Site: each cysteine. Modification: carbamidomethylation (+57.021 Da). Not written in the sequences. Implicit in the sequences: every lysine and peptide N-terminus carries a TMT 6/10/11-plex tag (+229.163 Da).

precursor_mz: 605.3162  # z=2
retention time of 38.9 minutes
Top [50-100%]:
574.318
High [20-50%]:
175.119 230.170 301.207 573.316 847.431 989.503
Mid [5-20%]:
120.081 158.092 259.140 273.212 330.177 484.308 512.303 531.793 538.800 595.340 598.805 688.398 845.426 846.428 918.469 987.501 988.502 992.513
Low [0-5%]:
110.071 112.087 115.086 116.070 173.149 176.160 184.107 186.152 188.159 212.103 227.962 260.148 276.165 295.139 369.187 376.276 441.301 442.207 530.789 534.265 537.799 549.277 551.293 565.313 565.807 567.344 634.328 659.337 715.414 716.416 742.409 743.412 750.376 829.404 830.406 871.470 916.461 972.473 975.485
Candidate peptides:
1) APNM[+15.9949]FQTR (prob. 0.99)
Modifications: oxidation on M4
Formula: C49[13C]4H85N14[15N]O15S
Monoisotopic mass: 1208.6175 Da
Mass error: +0.3 ppm
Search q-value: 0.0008
Identified fragments: tag ion 230.170, b1+ 301.207, p-CH4SO++ 573.316, y1+ 175.119, a1+ 273.212, y7-CH4SO+ isotope 846.428, y7-CH4SO+ 845.426, immonium F 120.081, a3+ 484.308, b3+ 512.303, b4-CH4SO+ 595.340, y2-NH3+ 259.140, y1-NH3+ 158.092, y4+ 551.293, b5-CH4SO+ 742.409, b6-H2O+ 916.461, immonium R-NH3 112.087, y4-NH3+ 534.265, y2+ 276.165, y5-CH4SO+ 634.328, b4+ 659.337

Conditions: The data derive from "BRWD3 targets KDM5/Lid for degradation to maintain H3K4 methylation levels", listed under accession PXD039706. The sample analysed here came from Drosophila melanogaster. Recorded for this sample: material: embryos; time: 18-24 h after egg laying; extract: anti-HA immunoprecipitation; mixed conditions: BRWD3-HA IP and Oregon-R control IP, 3 replicates each. The enzyme used for digestion was trypsin. Which instrument and fragmentation? Orbitrap Fusion and HCD.